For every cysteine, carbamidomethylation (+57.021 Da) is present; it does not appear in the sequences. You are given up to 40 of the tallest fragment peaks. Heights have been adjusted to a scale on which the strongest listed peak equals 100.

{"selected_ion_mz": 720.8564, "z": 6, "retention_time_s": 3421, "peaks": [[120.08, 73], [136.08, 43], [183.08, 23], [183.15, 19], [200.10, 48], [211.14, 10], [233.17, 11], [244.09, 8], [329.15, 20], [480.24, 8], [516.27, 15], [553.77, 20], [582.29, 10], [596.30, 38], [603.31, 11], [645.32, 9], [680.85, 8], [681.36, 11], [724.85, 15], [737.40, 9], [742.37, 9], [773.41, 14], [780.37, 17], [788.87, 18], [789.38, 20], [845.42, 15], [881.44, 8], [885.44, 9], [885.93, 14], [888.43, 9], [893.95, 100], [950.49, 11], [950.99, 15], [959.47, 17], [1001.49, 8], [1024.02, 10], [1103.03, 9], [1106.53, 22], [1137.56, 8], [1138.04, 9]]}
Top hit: AQEIALINHLPCIYLVDSGGAFLPLQDQVFADKEHFGR + a calcium ion in place of two protons (+37.947 Da) (site open)
Conf.: tentative, 40%
Also possible: none of these (tentative, 60%)
Observed mass: 4319.095 Da
Identified fragments: 516.27 is y4, 645.32 is y5, 773.41 is y6, 888.43 is y7, 959.47 is y8, 480.24 is y8^2+, 1106.53 is y9, 553.77 is y9^2+, 603.31 is y10^2+, 724.85 is y12^2+, 788.87 is y13^2+, 845.42 is y14^2+, 893.95 is y15^2+, 596.30 is y15^3+, 950.49 is y16^2+, 1024.02 is y17^2+, 200.10 is b2, 329.15 is b3, 680.85 is b12^2+, 737.40 is b13^2+, 1001.49 is b17^2+, 1137.56 is b21^2+, 780.37 is y13-17^2+, 885.44 is y15-17^2+, 183.08 is b2-17, 183.15 is int(LP-28), 211.14 is int(LP), 244.09 is int(QD), 582.29 is int(PLQDQ), 681.36 is int(PLQDQV), 120.08 is Imm-F, 136.08 is Imm-Y, 885.93 is y15-17^2+ isotope, 950.99 is y16^2+ isotope

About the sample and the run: The study's record names Legionella pneumophila subsp. pneumophila and Legionella pneumophila subsp. pneumophila str. Philadelphia 1. The sample: strain: Philadelphia 1 (ATCC 33152); extract: StrepXT affinity purification, SDS-PAGE gel band. The protease used was trypsin. The data come from Orbitrap Exploris 240.